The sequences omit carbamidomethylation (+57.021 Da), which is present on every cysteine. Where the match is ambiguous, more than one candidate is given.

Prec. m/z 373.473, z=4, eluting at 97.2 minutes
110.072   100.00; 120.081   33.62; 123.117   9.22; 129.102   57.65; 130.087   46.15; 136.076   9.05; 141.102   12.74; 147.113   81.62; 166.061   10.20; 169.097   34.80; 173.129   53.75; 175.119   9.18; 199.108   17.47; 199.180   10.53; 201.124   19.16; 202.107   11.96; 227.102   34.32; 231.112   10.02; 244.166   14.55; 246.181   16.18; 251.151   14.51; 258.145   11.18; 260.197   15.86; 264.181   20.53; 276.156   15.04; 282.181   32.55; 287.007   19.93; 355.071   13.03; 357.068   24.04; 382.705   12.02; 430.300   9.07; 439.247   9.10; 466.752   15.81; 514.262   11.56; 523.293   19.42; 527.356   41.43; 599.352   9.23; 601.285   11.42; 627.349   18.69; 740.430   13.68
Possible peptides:
1. SLRDEILHPAIVK 0.99
Modified residues: none; Elemental formula: C67H115N19O19; Backbone bonds with an ion: 5 of 12; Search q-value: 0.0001; Observed mass: 1489.863 Da; Order not shown by the fragments: S1-L2, R3-H8, A10-I11
Interpreted peaks: Imm-H = 110.072 | y1-H2O = 129.102 | y1-NH3 = 130.087 | int(PA-CO) = 141.102 | y1 = 147.113 | int(PA) = 169.097 | a2 = 173.129 | b2 = 201.124 | y2 = 246.181 | int(LH) = 251.151 | y5(2+) = 264.181 | int(PAI) = 282.181 | y4 = 430.300 | int(LRDE) = 514.262 | y5 = 527.356

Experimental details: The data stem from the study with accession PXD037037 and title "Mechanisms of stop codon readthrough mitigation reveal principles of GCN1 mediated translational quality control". The study covers Caenorhabditis elegans and Homo sapiens. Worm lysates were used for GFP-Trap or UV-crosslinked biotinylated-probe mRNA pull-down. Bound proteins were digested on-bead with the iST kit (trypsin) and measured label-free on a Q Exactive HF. Protease for the digest: trypsin. Instrument: Q Exactive HF (fragmentation by HCD).